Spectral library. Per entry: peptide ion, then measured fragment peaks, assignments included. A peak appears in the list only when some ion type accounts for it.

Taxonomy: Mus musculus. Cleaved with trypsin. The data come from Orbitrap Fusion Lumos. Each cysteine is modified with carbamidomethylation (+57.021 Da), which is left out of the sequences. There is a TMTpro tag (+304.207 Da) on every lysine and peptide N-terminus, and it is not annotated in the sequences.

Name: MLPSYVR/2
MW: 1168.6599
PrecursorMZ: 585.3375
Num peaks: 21
136.075 610 immonium Y
158.092 145 y1-NH3
175.119 999 y1
257.160 192 y2-NH3
274.187 145 y2
305.214 283 tag ion
330.144 203 int. PSY-H2O
348.155 335 int. PSY
408.259 127 a1
436.253 736 b1
447.223 236 int. PSYV
521.345 115 a2
549.338 811 b2
604.308 627 y5-NH3
621.334 529 y5
715.411 261 b4-H2O
717.391 154 y6-NH3
733.420 743 b4
868.490 152 a5
878.474 101 b5-H2O
896.485 269 b5
Posterior probability: 99%

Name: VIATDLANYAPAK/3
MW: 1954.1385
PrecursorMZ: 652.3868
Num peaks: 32
136.075 159 immonium Y
141.102 31 int. AP-CO
169.097 27 int. AP
186.087 21 int. AN
217.082 32 int. TD
229.118 15 int. DL
250.118 38 int. NY-CO
270.108 25 int. ATD-H2O
278.113 30 int. NY
288.119 17 int. ATD
299.172 16 int. LAN
305.214 84 tag ion
349.150 25 int. ANY
376.287 38 a1
401.203 17 int. IATD
404.282 214 b1
451.320 336 y1
517.366 235 b2
522.357 213 y2
588.404 234 b3
619.409 785 y3
671.440 121 b4-H2O
689.451 81 b4
690.448 126 y4
786.467 149 b5-H2O
804.478 999 b5
889.567 16 a6
917.562 169 b6
988.598 142 b7
1074.646 18 a8
1102.641 104 b8
1265.705 70 b9
Posterior probability: 99%

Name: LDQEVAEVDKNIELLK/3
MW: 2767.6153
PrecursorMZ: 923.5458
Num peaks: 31
215.139 55 int. IE-CO
228.134 57 int. NI
243.134 52 int. IE
244.092 83 int. DQ
305.214 783 tag ion
373.135 68 int. DQE
390.303 260 a1
418.298 541 b1
451.319 999 y1
533.325 673 b2
547.350 52 int. KN
564.403 337 y2
633.388 73 a3
661.381 330 b3
677.486 266 y3
762.431 178 a4
789.475 86 int. KNIE
790.425 683 b4
806.529 348 y4
861.499 132 a5
889.492 529 b5
960.530 175 b6
1033.658 84 y6
1089.572 417 b7
1188.642 88 b8
1303.664 311 b9
1465.955 152 y7
1735.964 107 b10
1850.009 218 b11
2205.221 110 b14
2768.612 149 precursor
Posterior probability: 99%

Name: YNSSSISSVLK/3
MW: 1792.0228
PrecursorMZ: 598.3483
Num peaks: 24
136.076 68 immonium Y
173.128 57 int. SI-CO
201.123 43 int. SI
305.214 311 tag ion
451.320 999 y1
468.278 169 b1
564.404 852 y2
582.322 267 b2
641.357 92 a3
651.342 54 b3-H2O
663.472 112 y3
669.352 239 b3
738.374 193 b4-H2O
750.504 82 y4
756.384 213 b4
815.421 71 a5
825.406 707 b5-H2O
837.535 99 y5
843.416 539 b5
938.490 49 b6-H2O
956.499 54 b6
1025.521 37 b7-H2O
1043.532 45 b7
1112.553 163 b8-H2O
Posterior probability: 99%

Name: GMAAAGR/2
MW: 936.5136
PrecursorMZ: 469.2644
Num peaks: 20
112.087 205 immonium R-NH3
157.108 80 y1-H2O
158.092 575 y1-NH3
175.119 999 y1
215.114 221 y2-NH3
232.140 162 y2
274.121 141 int. MAA
286.151 249 y3-NH3
303.178 121 y3
305.214 380 tag ion
357.188 87 y4-NH3
362.237 240 b1
374.214 144 y4
428.226 114 y5-NH3
445.251 151 y5
465.281 107 a2
493.276 383 b2
536.318 105 a3
564.313 379 b3
635.351 186 b4
Posterior probability: 99%